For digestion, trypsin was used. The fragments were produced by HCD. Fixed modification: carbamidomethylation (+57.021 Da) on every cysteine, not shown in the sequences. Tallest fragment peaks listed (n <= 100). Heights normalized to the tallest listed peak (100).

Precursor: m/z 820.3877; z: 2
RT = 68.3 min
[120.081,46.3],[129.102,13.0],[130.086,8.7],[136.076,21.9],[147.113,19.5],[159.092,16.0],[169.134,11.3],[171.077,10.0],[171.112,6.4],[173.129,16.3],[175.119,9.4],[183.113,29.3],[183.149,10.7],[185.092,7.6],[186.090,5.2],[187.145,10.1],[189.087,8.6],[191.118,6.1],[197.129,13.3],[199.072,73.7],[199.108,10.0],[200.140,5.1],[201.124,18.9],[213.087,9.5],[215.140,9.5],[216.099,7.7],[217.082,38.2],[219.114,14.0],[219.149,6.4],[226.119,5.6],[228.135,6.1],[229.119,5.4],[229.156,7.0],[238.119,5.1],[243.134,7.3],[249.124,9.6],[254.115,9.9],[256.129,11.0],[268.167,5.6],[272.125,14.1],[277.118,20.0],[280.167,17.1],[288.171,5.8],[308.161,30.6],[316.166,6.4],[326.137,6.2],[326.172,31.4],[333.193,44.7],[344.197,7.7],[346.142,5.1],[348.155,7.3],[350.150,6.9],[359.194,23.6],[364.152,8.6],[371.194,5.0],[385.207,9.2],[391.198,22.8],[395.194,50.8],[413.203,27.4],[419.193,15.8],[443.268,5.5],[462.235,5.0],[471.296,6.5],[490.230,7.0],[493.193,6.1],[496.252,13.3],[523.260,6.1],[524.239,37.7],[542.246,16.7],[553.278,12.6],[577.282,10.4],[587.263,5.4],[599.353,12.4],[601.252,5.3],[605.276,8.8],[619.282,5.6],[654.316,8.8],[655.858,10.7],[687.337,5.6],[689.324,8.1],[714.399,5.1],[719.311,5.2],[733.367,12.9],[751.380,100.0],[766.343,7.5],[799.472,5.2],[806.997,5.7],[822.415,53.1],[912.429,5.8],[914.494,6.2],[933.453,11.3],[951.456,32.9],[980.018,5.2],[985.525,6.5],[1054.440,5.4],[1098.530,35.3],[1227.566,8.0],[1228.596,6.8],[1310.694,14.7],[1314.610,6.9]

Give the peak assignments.
147.11 is y1 | 333.19 is y2 | 496.25 is y3 | 553.28 is y4 | 654.32 is y5 | 751.38 is y6 | 822.42 is y7 | 951.46 is y8 | 1098.53 is y9 | 1227.57 is y10 | 1314.61 is y11 | 213.09 is b2 | 326.17 is b3 | 413.20 is b4 | 542.25 is b5 | 689.32 is b6 | 129.10 is y1-H2O | 130.09 is y1-NH3 | 316.17 is y2-NH3 | 733.37 is y6-H2O | 933.45 is y8-H2O | 605.28 is y10-H2O²⁺ | 308.16 is b3-H2O | 395.19 is b4-H2O | 524.24 is b5-H2O | 185.09 is a2 | 385.21 is a4 | 171.11 is int. PT-CO | 173.13 is int. LS-CO | 183.11 is int. LS-H2O | 187.15 is int. TL-CO | 189.09 is int. SE-CO | 197.13 is int. TL-H2O | 199.07 is int. SE-H2O | 199.11 is int. PT | 201.12 is int. LS | 215.14 is int. TL | 217.08 is int. SE | 238.12 is int. PTG-H2O | 249.12 is int. EF-CO | 256.13 is int. PTG | 277.12 is int. EF | 346.14 is int. SEF-H2O | 348.16 is int. FEA | 350.15 is int. YW | 364.15 is int. SEF | 419.19 is int. PTGY | 493.19 is int. SEFE | 120.08 is immonium F | 136.08 is immonium Y | 159.09 is immonium W

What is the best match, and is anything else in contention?
[Gln->pyro-Glu]-QTLSEFEAPTGYWK
Estimated confidence: 0.99
Could also be: none

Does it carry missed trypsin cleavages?
It has none.

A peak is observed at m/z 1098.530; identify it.
m/z 1098.530: y9, the last 9 residues (FEAPTGYWK), charge 1+.

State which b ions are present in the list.
b2, b3, b4, b5 and b6.